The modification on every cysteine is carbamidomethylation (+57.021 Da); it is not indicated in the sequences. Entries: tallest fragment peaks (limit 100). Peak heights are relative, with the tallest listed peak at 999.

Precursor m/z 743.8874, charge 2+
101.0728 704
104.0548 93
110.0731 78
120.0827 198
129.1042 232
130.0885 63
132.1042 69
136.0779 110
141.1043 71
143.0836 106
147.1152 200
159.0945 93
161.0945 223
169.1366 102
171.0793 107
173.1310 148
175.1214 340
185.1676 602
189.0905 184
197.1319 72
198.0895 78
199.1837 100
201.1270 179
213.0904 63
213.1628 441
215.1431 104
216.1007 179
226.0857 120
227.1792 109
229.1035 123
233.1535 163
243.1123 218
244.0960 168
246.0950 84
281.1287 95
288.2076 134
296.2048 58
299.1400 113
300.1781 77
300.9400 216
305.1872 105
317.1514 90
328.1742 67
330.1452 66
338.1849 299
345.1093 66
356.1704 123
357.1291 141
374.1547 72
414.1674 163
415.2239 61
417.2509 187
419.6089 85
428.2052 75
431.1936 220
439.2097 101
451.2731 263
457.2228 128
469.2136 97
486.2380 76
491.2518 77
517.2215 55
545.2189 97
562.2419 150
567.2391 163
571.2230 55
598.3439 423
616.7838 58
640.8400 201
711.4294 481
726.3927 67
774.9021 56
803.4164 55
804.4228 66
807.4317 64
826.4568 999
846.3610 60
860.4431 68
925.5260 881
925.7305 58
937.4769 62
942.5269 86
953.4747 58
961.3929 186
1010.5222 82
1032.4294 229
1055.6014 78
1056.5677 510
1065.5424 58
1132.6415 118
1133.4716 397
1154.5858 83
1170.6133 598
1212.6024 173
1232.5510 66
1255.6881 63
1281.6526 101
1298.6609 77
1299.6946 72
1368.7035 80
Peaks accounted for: {"Q immonium": 101.0728, "M immonium": 104.0548, "F immonium": 120.0827, "Y immonium": 136.0779, "a_2": 161.0945, "b_2-18": 171.0793, "y_1": 175.1214, "b_2": 189.0905, "b_3-18": 299.1400, "b_3": 317.1514, "internal SQN": 330.1452, "y_2": 338.1849, "internal QNM": 374.1547, "b_4-17": 414.1674, "b_4": 431.1936, "y_3": 451.2731, "b_5": 562.2419, "y_4": 598.3439, "y_10-18^2+": 640.8400, "y_5": 711.4294, "y_6": 826.4568, "y_7": 925.5260, "y_8": 1056.5677, "y_9": 1170.6133, "y_10-17": 1281.6526, "y_10": 1298.6609}
What it could be: {"TSQNMVDLFLYR": "90%"}
Mods: none; Formula: C66H103N17O20S; Share of listed intensity explained: 47%; Bond coverage: 10 of 11; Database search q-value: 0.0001; From protein: Helicase Helix-turn-helix domain-containing protein (BTBSAS_110093, A0A1D2LDV8); Position in protein: 33-44; Organism: Brochothrix thermosphacta; Measured neutral mass: 1485.760 Da

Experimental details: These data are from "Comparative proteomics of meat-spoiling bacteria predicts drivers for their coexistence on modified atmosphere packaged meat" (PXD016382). Experimental condition: material: bacterial cells; medium: meat simulation medium; time: exponential growth phase. Digestion of the proteins employed trypsin. Instrument: Q Exactive HF-X; fragmentation: HCD.